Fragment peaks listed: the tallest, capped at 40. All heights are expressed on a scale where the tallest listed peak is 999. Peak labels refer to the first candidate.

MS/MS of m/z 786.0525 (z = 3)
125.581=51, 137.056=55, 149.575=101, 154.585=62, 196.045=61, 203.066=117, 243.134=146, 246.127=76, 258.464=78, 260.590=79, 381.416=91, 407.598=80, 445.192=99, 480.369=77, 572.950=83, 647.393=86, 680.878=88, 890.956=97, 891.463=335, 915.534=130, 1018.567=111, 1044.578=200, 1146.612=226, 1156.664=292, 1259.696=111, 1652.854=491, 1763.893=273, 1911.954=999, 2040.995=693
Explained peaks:
| m/z | ion |
|---|---|
| 203.066 | b2 |
| 243.134 | LE internal |
| 445.192 | b4 |
| 647.393 | y5 |
| 680.878 | y11++ |
| 890.956 | y14++ |
| 1018.567 | y8 |
| 1146.612 | y9 |
| 1259.696 | y10 |
| 1652.854 | y13 |
| 1763.893 | y14-NH3 |
| 1911.954 | y15 |
| 2040.995 | y16 |
Suggested sequence: SDLEMQYETLQEELMALK(+57.02)K
Match probability: 35%
Next best: SDLEMQYETLQEELM(+57.02)ALKK (30%)
Localization is not certain.
Observed mass: 2355.136 Da

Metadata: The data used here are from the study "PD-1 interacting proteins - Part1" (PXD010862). Source organism: Mus musculus. Sample conditions: material: CD4+ effector T cells; extract: Strep-Tactin affinity purification of PD-1 complexes. enzyme=trypsin. Recorded on Orbitrap Fusion Lumos. Processing: isotope clusters collapsed and converted to charge 1; other peaks left as measured.